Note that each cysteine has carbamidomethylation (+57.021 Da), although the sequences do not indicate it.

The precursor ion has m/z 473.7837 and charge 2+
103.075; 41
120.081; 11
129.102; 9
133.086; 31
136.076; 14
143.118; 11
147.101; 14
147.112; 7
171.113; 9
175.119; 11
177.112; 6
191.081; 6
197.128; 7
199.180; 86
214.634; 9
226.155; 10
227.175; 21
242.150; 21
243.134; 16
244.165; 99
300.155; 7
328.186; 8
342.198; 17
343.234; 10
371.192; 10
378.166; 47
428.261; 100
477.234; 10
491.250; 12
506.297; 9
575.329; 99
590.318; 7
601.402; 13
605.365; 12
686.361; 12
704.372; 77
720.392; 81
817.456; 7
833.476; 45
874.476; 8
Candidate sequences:
- ILDVYVPK	high
PTMs: none; Calculated mass: 945.5535 Da; Explained intensity: 48%; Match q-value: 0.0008
Fragment matches:
ion	m/z
y2+	244.17
a2+	199.18
y6+	720.39
internal DVY	378.17
y7+	833.48
b2+	227.18
b3+	342.20
Y immonium	136.08
y5+	605.37
internal LDVY	491.25
internal DVYV	477.23
y3+	343.23
y2-H2O+	226.16
y1-H2O+	129.10
y4+	506.30
internal LDV	328.19
y1+	147.11

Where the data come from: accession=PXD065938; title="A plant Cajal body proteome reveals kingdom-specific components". The analysed material came from Nicotiana benthamiana. The sample: material: leaf nuclear fractions and isolated Cajal bodies; extract: fluorescence-activated sorted nuclei and particles, crosslink reversed; method: label-free, Orbitrap Exploris 480, top20 HCD; pooled peak list. Proteolysis was carried out with trypsin. Multiply charged fragments may be listed at their singly charged m/z, since the data were charge-deconvoluted.